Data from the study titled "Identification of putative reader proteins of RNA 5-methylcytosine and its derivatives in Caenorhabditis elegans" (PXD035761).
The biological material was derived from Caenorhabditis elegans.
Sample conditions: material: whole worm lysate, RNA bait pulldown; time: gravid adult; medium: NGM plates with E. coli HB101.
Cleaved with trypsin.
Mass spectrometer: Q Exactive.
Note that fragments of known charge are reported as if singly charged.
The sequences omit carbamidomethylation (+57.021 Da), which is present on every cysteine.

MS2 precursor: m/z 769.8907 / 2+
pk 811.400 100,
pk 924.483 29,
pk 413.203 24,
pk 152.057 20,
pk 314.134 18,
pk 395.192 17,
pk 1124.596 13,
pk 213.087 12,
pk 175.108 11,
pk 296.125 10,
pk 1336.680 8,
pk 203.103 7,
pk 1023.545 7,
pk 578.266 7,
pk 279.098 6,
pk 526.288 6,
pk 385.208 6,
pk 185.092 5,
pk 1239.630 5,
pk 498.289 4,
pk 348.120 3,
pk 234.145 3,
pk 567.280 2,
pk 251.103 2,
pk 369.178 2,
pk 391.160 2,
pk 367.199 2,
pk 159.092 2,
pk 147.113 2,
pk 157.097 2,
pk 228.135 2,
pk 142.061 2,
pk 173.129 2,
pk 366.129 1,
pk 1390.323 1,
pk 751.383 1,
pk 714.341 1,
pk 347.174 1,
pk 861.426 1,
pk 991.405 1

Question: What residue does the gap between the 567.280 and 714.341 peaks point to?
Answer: The interval measures 147.061 and matches phenylalanine (F), residue mass 147.068.

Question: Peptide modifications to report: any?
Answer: Negative.

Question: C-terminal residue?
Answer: It is lysine (K).

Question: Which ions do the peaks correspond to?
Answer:
y1 147.113
y2 234.145
y5 567.280
y6 714.341
y7 811.400
y8 924.483
y9 1023.545
y10 1124.596
y11 1239.630
y12 1336.680
b2 203.103
b2-H2O 185.092
a2 175.108
int. PD 213.087
int. TPD-H2O 296.125
int. TPD 314.134
int. PDTV 413.203
int. PDTVI 526.288

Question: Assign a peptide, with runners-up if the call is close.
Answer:
  TTPDTVIPFGFESK [99%]

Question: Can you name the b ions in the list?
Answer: b2.

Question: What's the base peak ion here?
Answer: The m/z 811.400 peak is y7, meaning the last 7 residues (PFGFESK), charge 1+.

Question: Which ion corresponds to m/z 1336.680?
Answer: For m/z 1336.680, the assignment is y12: the last 12 residues (PDTVIPFGFESK), charge 1+.